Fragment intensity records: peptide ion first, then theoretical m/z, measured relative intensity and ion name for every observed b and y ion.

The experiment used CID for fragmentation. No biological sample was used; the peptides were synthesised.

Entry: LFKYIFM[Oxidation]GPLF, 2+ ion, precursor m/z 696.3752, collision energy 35
261.160: 0.050 = b2
376.223: 0.050 = y3
389.255: 0.060 = b3
433.245: 0.200 = y4
508.767: 0.010 = b8²⁺
552.318: 0.110 = b4
557.294: 0.100 = b9²⁺
566.299: 0.040 = y9²⁺
580.280: 0.390 = y5
613.836: 0.610 = b10²⁺
639.833: 0.130 = y10²⁺
665.402: 1.000 = b5
727.348: 0.740 = y6
812.471: 0.340 = b6
840.432: 0.090 = y7
959.506: 0.380 = b7
1003.496: 0.420 = y8
1016.527: 0.090 = b8
1113.580: 0.030 = b9
1131.591: 0.240 = y9
1226.664: 0.060 = b10
1278.659: 0.010 = y10

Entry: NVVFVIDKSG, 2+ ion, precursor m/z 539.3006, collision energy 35
163.071: 0.060 = y2
214.119: 0.220 = b2
291.166: 0.040 = y3
313.187: 0.320 = b3
383.211: 0.050 = y7²⁺
406.193: 0.110 = y4
432.745: 0.050 = y8²⁺
458.269: 0.280 = b8²⁺
460.255: 0.150 = b4
482.279: 0.640 = y9²⁺
501.785: 1.000 = b9²⁺
519.277: 0.160 = y5
559.324: 0.170 = b5
618.346: 0.210 = y6
672.408: 0.140 = b6
765.414: 0.570 = y7
787.435: 0.100 = b7
864.483: 0.660 = y8
915.530: 0.480 = b8
1002.562: 0.010 = b9

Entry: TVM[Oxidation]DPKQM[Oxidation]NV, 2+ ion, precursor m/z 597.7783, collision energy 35
201.123: 0.040 = b2
232.129: 0.060 = y2
348.159: 0.080 = b3
366.689: 0.010 = y6²⁺
379.165: 0.040 = y3
463.186: 0.230 = b4
482.217: 0.030 = b8²⁺
497.720: 1.000 = y8²⁺
507.223: 0.060 = y4
539.239: 0.240 = b9²⁺
547.254: 0.020 = y9²⁺
560.238: 0.010 = b5
635.318: 0.020 = y5
688.333: 0.030 = b6
732.371: 0.370 = y6
816.392: 0.070 = b7
847.398: 0.220 = y7
963.427: 0.140 = b8
994.433: 0.190 = y8

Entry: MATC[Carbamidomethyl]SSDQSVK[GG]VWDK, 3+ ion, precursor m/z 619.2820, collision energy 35
203.085: 0.050 = b2
262.140: 0.050 = y2
304.133: 0.040 = b3
395.216: 0.060 = y5²⁺
444.751: 0.060 = y6²⁺
448.219: 0.130 = y3
464.163: 0.040 = b4
488.267: 0.100 = y7²⁺
547.287: 0.180 = y4
551.195: 0.030 = b5
552.296: 0.410 = y8²⁺
609.809: 0.020 = y9²⁺
638.227: 0.010 = b6
653.325: 0.040 = y10²⁺
655.279: 0.010 = b11²⁺
696.841: 0.170 = y11²⁺
704.813: 0.010 = b12²⁺
753.254: 0.050 = b7
776.857: 0.150 = y12²⁺
789.425: 0.260 = y5
827.380: 1.000 = y13²⁺
855.367: 0.090 = b14²⁺
862.899: 0.490 = y14²⁺
881.313: 0.040 = b8
888.494: 0.060 = y6
968.345: 0.100 = b9
975.526: 0.050 = y7
1067.413: 0.020 = b10

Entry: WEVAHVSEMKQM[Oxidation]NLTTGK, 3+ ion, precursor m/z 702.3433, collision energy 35
305.182: 0.031 = y3
312.150: 0.020 = b5²⁺
316.129: 0.194 = b2
317.182: 0.020 = y6²⁺
361.685: 0.020 = b6²⁺
390.700: 0.071 = y7²⁺
405.201: 0.031 = b7²⁺
406.230: 0.061 = y4
415.198: 0.082 = b3
454.729: 0.051 = y8²⁺
469.722: 0.031 = b8²⁺
486.235: 0.031 = b4
518.776: 0.031 = y9²⁺
519.314: 0.051 = y5
535.242: 0.010 = b9²⁺
584.297: 0.316 = y10²⁺
599.290: 0.051 = b10²⁺
623.294: 0.122 = b5
633.357: 0.122 = y6
648.818: 0.163 = y11²⁺
663.319: 0.071 = b11²⁺
692.334: 0.633 = y12²⁺
722.362: 0.122 = b6
736.837: 0.031 = b12²⁺
741.868: 0.214 = y13²⁺
780.392: 0.041 = y7
793.858: 0.041 = b13²⁺
809.394: 0.082 = b7
810.398: 0.357 = y14²⁺
845.916: 0.643 = y15²⁺
850.400: 0.041 = b14²⁺
895.450: 1.000 = y16²⁺
900.924: 0.061 = b15²⁺
908.451: 0.071 = y8
938.437: 0.173 = b8
951.448: 0.102 = b16²⁺
959.972: 0.184 = y17²⁺
979.959: 0.071 = b17²⁺
1036.546: 0.041 = y9
1069.477: 0.051 = b9
1197.572: 0.031 = b10
1383.661: 0.020 = y12

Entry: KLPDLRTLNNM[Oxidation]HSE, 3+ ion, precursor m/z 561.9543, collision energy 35
242.186: 0.040 = b2
454.266: 0.100 = b4
481.206: 0.040 = y8²⁺
519.187: 0.030 = y4
583.338: 0.020 = b10²⁺
615.798: 0.240 = y10²⁺
673.312: 0.020 = y11²⁺
721.838: 1.000 = y12²⁺
725.385: 0.050 = b12²⁺
768.901: 0.010 = b13²⁺
778.380: 0.280 = y13²⁺

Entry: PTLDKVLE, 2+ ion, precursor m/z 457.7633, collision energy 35
148.060: 0.160 = y1
199.108: 0.300 = b2
261.145: 0.240 = y2
312.192: 0.040 = b3
327.695: 0.010 = b6²⁺
358.713: 0.110 = y6²⁺
360.213: 0.020 = y3
384.237: 0.470 = b7²⁺
409.237: 0.010 = y7²⁺
427.219: 0.160 = b4
488.308: 0.090 = y4
555.314: 0.140 = b5
603.335: 0.300 = y5
654.382: 0.240 = b6
716.419: 1.000 = y6
767.466: 0.360 = b7
817.467: 0.410 = y7

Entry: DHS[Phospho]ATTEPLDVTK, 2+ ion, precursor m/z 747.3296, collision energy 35
248.160: 0.060 = y2
253.093: 0.300 = b2
347.229: 0.120 = y3
420.091: 0.050 = b3
462.256: 0.100 = y4
491.129: 0.060 = b4
574.219: 0.190 = b10²⁺
575.340: 0.050 = y5
592.176: 0.050 = b5
623.753: 0.010 = b11²⁺
672.393: 1.000 = y6
674.277: 0.030 = b12²⁺
689.816: 0.760 = y12²⁺
693.224: 0.040 = b6
801.435: 0.180 = y7
822.267: 0.330 = b7
902.483: 0.330 = y8
1003.531: 0.340 = y9
1032.403: 0.060 = b9
1074.568: 0.280 = y10
1147.430: 0.100 = b10
1241.566: 0.260 = y11
1246.499: 0.080 = b11
1347.546: 0.020 = b12

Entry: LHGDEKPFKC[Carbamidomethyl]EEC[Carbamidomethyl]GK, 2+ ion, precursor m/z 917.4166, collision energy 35
308.172: 0.020 = b3
364.165: 0.090 = y3
389.198: 0.010 = b7²⁺
423.199: 0.210 = b4
493.208: 0.070 = y4
552.241: 0.220 = b5
577.752: 0.010 = y9²⁺
622.250: 0.060 = y5
641.800: 0.040 = y10²⁺
680.336: 0.280 = b6
706.321: 0.100 = y11²⁺
735.838: 0.020 = b12²⁺
763.834: 0.040 = y12²⁺
782.281: 0.240 = y6
792.345: 0.480 = y13²⁺
815.853: 0.080 = b13²⁺
844.364: 0.120 = b14²⁺
860.875: 0.260 = y14²⁺
910.376: 0.050 = y7
924.457: 0.040 = b8
1052.552: 0.110 = b9
1057.444: 0.040 = y8
1154.497: 1.000 = y9
1212.583: 0.020 = b10
1282.592: 0.210 = y10
1341.626: 0.100 = b11
1411.634: 0.340 = y11
1470.668: 0.100 = b12
1526.661: 0.050 = y12
1583.683: 0.180 = y13

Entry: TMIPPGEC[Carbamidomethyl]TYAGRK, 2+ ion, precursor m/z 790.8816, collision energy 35
233.095: 0.020 = b2
346.180: 0.010 = b3
569.769: 0.030 = y10²⁺
618.296: 1.000 = y11²⁺
674.838: 0.100 = y12²⁺
726.349: 0.040 = b7
855.414: 0.020 = y7
1138.531: 0.040 = y10
1235.584: 0.180 = y11

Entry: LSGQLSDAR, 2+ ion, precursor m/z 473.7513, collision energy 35
175.119: 0.040 = y1
201.123: 0.320 = b2
246.156: 0.680 = y2
258.145: 0.020 = b3
345.182: 0.020 = y6²⁺
361.183: 0.190 = y3
373.693: 0.090 = y7²⁺
386.203: 0.330 = b4
417.209: 0.120 = y8²⁺
448.215: 0.920 = y4
499.287: 0.270 = b5
561.299: 0.840 = y5
586.320: 0.040 = b6
689.358: 0.120 = y6
701.346: 0.410 = b7
746.379: 1.000 = y7
772.384: 0.020 = b8
833.411: 0.300 = y8

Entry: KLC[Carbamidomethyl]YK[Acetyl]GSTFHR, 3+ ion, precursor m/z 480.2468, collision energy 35
156.593: 0.050 = y2²⁺
175.119: 0.180 = y1
230.127: 0.130 = y3²⁺
242.186: 0.150 = b2
280.651: 0.200 = y4²⁺
283.144: 0.020 = b4²⁺
312.178: 0.390 = y2
324.167: 0.260 = y5²⁺
352.677: 0.180 = y6²⁺
368.197: 0.360 = b5²⁺
396.707: 0.260 = b6²⁺
402.217: 0.130 = b3
437.730: 0.340 = y7²⁺
440.223: 0.090 = b7²⁺
459.246: 1.000 = y3
490.747: 0.010 = b8²⁺
519.262: 0.180 = y8²⁺
560.294: 0.600 = y4
564.281: 0.010 = b9²⁺
565.280: 0.310 = b4
599.277: 0.830 = y9²⁺
632.811: 0.280 = b10²⁺
647.326: 0.520 = y5
655.819: 0.930 = y10²⁺
704.347: 0.880 = y6
735.386: 0.140 = b5
792.407: 0.420 = b6
874.453: 0.050 = y7
879.439: 0.080 = b7
980.487: 0.060 = b8
1037.516: 0.050 = y8
1127.555: 0.040 = b9